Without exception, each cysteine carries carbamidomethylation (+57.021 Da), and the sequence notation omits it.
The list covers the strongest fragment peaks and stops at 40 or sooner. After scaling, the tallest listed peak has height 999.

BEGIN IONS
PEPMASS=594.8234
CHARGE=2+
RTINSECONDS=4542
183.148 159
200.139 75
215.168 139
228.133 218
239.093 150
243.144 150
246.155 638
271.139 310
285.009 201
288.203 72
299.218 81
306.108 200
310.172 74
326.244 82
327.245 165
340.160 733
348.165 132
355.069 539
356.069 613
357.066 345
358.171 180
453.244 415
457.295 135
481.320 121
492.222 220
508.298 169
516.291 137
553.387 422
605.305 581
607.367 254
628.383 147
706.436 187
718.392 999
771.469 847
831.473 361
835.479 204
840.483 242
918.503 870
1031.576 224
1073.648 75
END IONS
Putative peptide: [Carbamyl]-NISLIIMDAR
Confidence in the match: secure
Not ruled out: none in contention
Mods: carbamylation on the N-terminus | Calculated mass: 1187.6332 Da | Precursor mass error: -0.8 ppm | Share of listed intensity explained: 46% | From protein: Ubiquitin carboxyl-terminal hydrolase 8 (USP8, P40818) | Protein positions: 196-205 | Protein's organism: Homo sapiens | Neutral mass: 1187.632 Da | Residues the ladder does not order: N1-I2, M7-D8, A9-R10
Ion assignments:
| m/z | ion |
|---|---|
| 243.144 | a2 |
| 246.155 | y2 |
| 271.139 | b2 |
| 340.160 | b3-H2O |
| 358.171 | b3 |
| 453.244 | b4-H2O |
| 492.222 | y4 |
| 605.305 | y5 |
| 718.392 | y6 |
| 831.473 | y7 |
| 918.503 | y8 |

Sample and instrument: organism=Homo sapiens. Experimental condition: strain: BT-474; material: cultured breast cancer cells; extract: full proteome, hydrophilic strong anion exchange fractionation; fraction: 5. The protein sample was treated with trypsin for digestion. Precursor fragmentation: HCD.